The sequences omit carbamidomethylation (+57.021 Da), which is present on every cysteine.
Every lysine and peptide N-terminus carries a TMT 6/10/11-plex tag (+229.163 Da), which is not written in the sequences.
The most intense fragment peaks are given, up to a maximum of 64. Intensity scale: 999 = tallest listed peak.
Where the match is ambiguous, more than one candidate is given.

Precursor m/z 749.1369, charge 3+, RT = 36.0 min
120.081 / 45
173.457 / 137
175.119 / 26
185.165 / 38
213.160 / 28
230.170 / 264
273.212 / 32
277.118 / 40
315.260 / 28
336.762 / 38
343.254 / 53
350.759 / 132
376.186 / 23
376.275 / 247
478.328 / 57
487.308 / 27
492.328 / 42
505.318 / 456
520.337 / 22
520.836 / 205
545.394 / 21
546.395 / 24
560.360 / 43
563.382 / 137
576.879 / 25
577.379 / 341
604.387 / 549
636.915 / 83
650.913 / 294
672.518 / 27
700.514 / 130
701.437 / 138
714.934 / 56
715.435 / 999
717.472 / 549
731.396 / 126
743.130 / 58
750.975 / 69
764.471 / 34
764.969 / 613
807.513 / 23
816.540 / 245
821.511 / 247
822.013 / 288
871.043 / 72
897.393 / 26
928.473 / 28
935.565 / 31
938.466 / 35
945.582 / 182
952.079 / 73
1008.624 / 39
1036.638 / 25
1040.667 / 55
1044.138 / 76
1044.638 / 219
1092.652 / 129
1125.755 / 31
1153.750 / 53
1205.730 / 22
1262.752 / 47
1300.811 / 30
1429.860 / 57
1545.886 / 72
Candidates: {"LKPWGLFEVLVEK": "99%"}
Modifications: only the fixed ones
Molecular formula: C101[13C]12H180N19[15N]3O24
Error: +1.5 ppm
Share of listed intensity explained: 82%
Backbone bonds with an ion: 11 of 12
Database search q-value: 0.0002
Protein: SRSF protein kinase 1 (SRPK1, Q96SB4)
Location: 603-615
Organism: Homo sapiens
Observed mass: 2244.389 Da
Order taken from the database: P3-W4
Assigned peaks: 120.08 [immonium F], 185.17 [VL-CO internal], 213.16 [VL internal], 230.17 [intact tag], 277.12 [FE internal], 315.26 [a1], 343.25 [b1], 350.76 [b2^2+], 376.19 [FEV internal], 376.28 [y1], 487.31 [y2-H2O], 492.33 [b4^2+], 505.32 [y2], 520.84 [b5^2+], 577.38 [b6^2+], 604.39 [y3], 650.91 [b7^2+], 672.52 [a2], 700.51 [b2], 715.44 [b8^2+], 717.47 [y4], 743.13 [parent-H2O^3+], 764.97 [b9^2+], 816.54 [y5], 821.51 [b10^2+], 822.01 [b10^2+ M+1], 871.04 [b11^2+], 935.57 [b12^2+], 945.58 [y6], 952.08 [y12^2+], 1040.67 [b5], 1092.65 [y7], 1125.76 [a6], 1153.75 [b6], 1205.73 [y8], 1262.75 [y9], 1300.81 [b7], 1429.86 [b8], 1545.89 [y11]

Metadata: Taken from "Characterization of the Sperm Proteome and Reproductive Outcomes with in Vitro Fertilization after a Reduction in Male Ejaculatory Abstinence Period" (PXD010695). The sample originates from Homo sapiens. Proteolysis: trypsin. The mass spectrometer used was Orbitrap Fusion, with HCD as the fragmentation method.